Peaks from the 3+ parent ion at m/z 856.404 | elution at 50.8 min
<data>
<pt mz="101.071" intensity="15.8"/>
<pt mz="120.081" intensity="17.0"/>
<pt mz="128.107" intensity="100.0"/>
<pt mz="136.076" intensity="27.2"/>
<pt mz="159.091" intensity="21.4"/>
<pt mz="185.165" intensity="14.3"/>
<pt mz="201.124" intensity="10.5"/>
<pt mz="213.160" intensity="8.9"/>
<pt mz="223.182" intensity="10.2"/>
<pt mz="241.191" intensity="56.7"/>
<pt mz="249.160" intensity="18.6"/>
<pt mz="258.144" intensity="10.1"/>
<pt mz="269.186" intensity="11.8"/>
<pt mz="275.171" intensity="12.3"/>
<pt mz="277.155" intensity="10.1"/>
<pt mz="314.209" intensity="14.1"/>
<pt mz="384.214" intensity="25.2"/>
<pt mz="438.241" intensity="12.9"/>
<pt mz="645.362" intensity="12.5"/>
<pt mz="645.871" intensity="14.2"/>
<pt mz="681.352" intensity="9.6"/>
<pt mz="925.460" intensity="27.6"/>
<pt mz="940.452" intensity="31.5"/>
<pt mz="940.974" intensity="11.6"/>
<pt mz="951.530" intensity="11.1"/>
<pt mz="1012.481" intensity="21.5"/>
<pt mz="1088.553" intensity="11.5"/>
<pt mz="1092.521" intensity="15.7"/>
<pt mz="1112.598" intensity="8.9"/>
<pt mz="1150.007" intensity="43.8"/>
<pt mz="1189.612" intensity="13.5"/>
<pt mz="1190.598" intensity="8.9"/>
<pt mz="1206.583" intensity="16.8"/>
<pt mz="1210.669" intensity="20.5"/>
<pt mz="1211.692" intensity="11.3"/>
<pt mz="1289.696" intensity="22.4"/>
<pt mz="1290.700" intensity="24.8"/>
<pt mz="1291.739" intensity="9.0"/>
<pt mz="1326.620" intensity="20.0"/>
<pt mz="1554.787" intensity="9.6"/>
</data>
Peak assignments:
275.171,y2 +QK
925.460,y7
1326.620,y10 +HTY
940.452,y15^2+
1012.481,y17^2+ +GS
1150.007,y19^2+ +DC[Carbamidomethyl]
269.186,b2 +[Acetyl]-IL
384.214,b3 +D
258.144,y2-NH3
128.107,a1
241.191,a2
101.071,immonium Q
120.081,immonium F
136.076,immonium Y
159.091,immonium W
Assignment: [Acetyl]-ILDC[Carbamidomethyl]GSPDIEVHTYPFGWYQK
P(correct): 90%
Other candidates: none close
Modified residues: acetylation on the N-terminus and carbamidomethylation on C4
Calculated mass: 2566.1839 Da
Cleavages seen: 7 of 20
Protein: Thyroglobulin (TG, P01266)
Organism: Homo sapiens
Precursor neutral mass: 2566.190 Da

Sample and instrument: Derived from Homo sapiens. The peptides come from proteins digested with trypsin. The technique used to fragment the peptides was HCD.